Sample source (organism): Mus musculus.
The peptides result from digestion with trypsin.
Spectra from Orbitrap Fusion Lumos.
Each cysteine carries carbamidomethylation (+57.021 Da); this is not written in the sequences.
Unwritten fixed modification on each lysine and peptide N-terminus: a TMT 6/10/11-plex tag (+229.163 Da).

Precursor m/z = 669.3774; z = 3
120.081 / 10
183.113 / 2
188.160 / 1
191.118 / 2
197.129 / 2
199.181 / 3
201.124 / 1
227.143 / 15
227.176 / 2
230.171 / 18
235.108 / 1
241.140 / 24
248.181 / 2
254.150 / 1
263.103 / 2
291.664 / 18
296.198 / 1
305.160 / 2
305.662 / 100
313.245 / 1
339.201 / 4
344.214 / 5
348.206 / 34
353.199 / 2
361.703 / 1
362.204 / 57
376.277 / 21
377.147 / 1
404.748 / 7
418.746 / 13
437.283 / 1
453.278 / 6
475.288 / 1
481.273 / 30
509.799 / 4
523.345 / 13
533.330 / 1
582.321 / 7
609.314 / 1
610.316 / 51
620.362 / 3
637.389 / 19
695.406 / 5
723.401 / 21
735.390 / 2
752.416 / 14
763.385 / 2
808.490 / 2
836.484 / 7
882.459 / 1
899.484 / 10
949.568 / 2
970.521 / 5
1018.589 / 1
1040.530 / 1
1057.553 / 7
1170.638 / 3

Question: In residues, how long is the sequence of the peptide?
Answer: It has 14 residues.

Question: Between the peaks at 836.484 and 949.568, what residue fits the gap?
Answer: It works out to 113.084, which fits leucine or isoleucine (L/I) (residue mass 113.084).

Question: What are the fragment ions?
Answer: imm(F) 120.081; internal LS-H2O 183.113; internal II-CO 199.181; internal LS 201.124; internal II 227.176; whole tag 230.171; internal FD-CO 235.108; b3++ 241.140; internal FD 263.103; b4++ 305.662; b2+ 344.214; b5-H2O++ 353.199; b5++ 362.204; y1+ 376.277; internal FDN 377.147; b6++ 418.746; a3+ 453.278; b7++ 475.288; b3+ 481.273; b8-H2O++ 509.799; y2+ 523.345; a4+ 582.321; b4+ 610.316; y3-NH3+ 620.362; y3+ 637.389; a5+ 695.406; b5+ 723.401; y4-NH3+ 735.390; y4+ 752.416; a6+ 808.490; b6+ 836.484; y5-NH3+ 882.459; y5+ 899.484; b7+ 949.568; y6+ 970.521; b8-H2O+ 1018.589; y7-NH3+ 1040.530; y7+ 1057.553; y8+ 1170.638

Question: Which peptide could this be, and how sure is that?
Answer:
* GGHEIILSAFDNFK, probability 0.99

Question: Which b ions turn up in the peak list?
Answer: b2, b3, b4, b5, b6 and b7.